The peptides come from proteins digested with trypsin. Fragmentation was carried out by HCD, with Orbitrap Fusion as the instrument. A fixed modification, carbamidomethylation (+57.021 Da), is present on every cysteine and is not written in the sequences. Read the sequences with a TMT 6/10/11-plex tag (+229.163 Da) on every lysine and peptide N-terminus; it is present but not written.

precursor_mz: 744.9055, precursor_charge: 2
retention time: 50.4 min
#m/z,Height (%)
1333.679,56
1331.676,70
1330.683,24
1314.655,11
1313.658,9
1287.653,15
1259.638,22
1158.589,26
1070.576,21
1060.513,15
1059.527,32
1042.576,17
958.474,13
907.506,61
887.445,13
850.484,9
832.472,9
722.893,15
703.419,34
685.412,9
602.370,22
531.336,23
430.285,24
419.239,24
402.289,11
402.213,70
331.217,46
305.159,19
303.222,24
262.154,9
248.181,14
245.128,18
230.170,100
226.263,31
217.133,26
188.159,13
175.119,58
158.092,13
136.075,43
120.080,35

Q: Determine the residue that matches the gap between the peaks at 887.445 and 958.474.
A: The separation is 71.029, consistent with alanine (A) at residue mass 71.037.

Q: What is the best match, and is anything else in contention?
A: TVTATFGYPFR
P(correct): 0.99

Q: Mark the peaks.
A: tag ion (230.170); y3-NH3 (402.213); b7 (907.506); y1 (175.119); b1 (331.217); imm. Y (136.075); imm. F (120.080); b5 (703.419); y9 (1059.527); y10 (1158.589); PF-CO internal (217.133); a1 (303.222); y3 (419.239); b2 (430.285); b3 (531.336); b4 (602.370); b8 (1070.576); y2-NH3 (305.159); PF internal (245.128); a8 (1042.576); y7 (887.445); y8 (958.474); y1-NH3 (158.092); a2 (402.289); b6 (850.484); b5-H2O (685.412); b6-H2O (832.472)